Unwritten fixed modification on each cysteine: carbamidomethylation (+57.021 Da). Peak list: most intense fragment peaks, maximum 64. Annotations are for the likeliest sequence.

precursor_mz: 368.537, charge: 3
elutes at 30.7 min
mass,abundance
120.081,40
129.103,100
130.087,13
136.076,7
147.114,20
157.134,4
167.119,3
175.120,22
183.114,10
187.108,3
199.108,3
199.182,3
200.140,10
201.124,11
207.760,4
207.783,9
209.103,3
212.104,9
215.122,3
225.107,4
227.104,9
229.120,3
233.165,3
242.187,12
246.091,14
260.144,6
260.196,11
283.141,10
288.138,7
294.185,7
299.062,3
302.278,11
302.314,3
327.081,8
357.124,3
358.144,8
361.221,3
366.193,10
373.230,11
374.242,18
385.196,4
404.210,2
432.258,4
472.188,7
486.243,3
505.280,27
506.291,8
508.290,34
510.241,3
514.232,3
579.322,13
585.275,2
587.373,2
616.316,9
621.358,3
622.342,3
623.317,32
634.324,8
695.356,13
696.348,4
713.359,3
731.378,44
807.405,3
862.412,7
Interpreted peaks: 147.114 -> y1 +K | 260.196 -> y2 +I | 374.242 -> y3 +N | 505.280 -> y4 +M | 634.324 -> y5 +E | 731.378 -> y6 +P | 366.193 -> y6(2+) | 862.412 -> y7 +M | 242.187 -> b2 +LK | 373.230 -> b3 +M | 129.103 -> y1-H2O | 130.087 -> y1-NH3 | 616.316 -> y5-H2O | 713.359 -> y6-H2O | 358.144 -> int(MPE) | 472.188 -> int(PEMN) | 585.275 -> int(PEMNI)
Likeliest peptide: LKMPEMNIK
Estimated probability: 99%
Modified residues: none
Elemental formula: C48H86N12O13S2
Explained intensity: 45%
Protein match: Neuroblast differentiation-associated protein AHNAK (AHNAK, Q09666)
Position in protein: 2567-2575
Protein's organism: Homo sapiens
Precursor neutral mass: 1102.589 Da
Order not shown by the fragments: L1-K2

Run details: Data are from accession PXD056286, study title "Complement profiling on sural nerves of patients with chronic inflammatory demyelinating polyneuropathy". The sample comes from Homo sapiens. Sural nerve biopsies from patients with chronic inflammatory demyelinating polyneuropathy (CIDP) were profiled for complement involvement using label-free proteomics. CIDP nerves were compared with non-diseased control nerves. Sample details: material: sural nerve. Digestion of the proteins employed trypsin. Fragmentation: HCD; instrument: Q Exactive HF.